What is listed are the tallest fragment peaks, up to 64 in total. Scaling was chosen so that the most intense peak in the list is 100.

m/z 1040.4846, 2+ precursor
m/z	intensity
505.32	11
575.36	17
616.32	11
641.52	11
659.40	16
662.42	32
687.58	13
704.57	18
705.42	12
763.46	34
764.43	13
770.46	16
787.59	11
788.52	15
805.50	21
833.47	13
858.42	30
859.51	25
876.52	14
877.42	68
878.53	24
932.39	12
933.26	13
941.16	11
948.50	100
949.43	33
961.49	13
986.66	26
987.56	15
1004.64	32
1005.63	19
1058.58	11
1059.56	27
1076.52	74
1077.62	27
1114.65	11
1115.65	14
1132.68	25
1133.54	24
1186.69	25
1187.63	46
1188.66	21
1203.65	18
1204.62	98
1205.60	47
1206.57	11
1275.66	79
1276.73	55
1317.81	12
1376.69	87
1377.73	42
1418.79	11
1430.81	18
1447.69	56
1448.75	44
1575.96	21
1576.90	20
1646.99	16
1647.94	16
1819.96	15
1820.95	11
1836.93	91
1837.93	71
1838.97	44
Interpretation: AQSFAQATAQQANTSESDPK (confidence 0.99)
Mods: none
Monoisotopic mass: 2078.9505 Da
Precursor error: +2.0 ppm
Matched intensity: 80%
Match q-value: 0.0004
From protein: Chaperone protein DnaK (dnaK, Q49539)
Species: Mesomycoplasma hyopneumoniae
Termini: one end was not made by the enzyme
Residues whose order the peaks leave open: A1-Q2, S3-A5, E16-D18, P19-K20
Ions assigned:
m/z 505.32: b5
m/z 575.36: y5
m/z 616.32: b6-NH3
m/z 662.42: y6
m/z 763.46: y7
m/z 764.43: y7 iso1
m/z 787.59: b8-H2O
m/z 788.52: b8-NH3 or y15++
m/z 805.50: b8
m/z 858.42: b9-H2O
m/z 876.52: b9
m/z 877.42: y8
m/z 878.53: y8 iso1
m/z 941.16: y18++
m/z 948.50: y9
m/z 949.43: y9 iso1
m/z 1004.64: b10
m/z 1005.63: b10 iso1
m/z 1058.58: y10-H2O
m/z 1059.56: y10-NH3
m/z 1076.52: y10
m/z 1077.62: y10 iso1
m/z 1114.65: b11-H2O
m/z 1115.65: b11-NH3
m/z 1132.68: b11
m/z 1186.69: b12-NH3 or y11-H2O
m/z 1187.63: y11-NH3
m/z 1188.66: y11-NH3 iso1
m/z 1203.65: b12
m/z 1204.62: y11
m/z 1205.60: y11 iso1
m/z 1275.66: y12
m/z 1276.73: y12 iso1
m/z 1317.81: b13
m/z 1376.69: y13
m/z 1377.73: y13 iso1
m/z 1418.79: b14
m/z 1430.81: y14-NH3
m/z 1447.69: y14
m/z 1448.75: y14 iso1
m/z 1836.93: b18
m/z 1837.93: b18 iso1

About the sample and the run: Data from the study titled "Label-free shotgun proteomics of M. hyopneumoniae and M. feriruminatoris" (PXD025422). The study covers Mesomycoplasma hyopneumoniae 232 and Mycoplasma feriruminatoris. Conditions of this sample: strain: 232; material: cells; medium: Hayflick medium without glucose with 0.5% sodium pyruvate; time: 48 h growth. The digestion used trypsin. Acquisition details: instrument LTQ Orbitrap Velos, fragmentation CID. Fragment masses are of low resolution, good to about 0.5 m/z.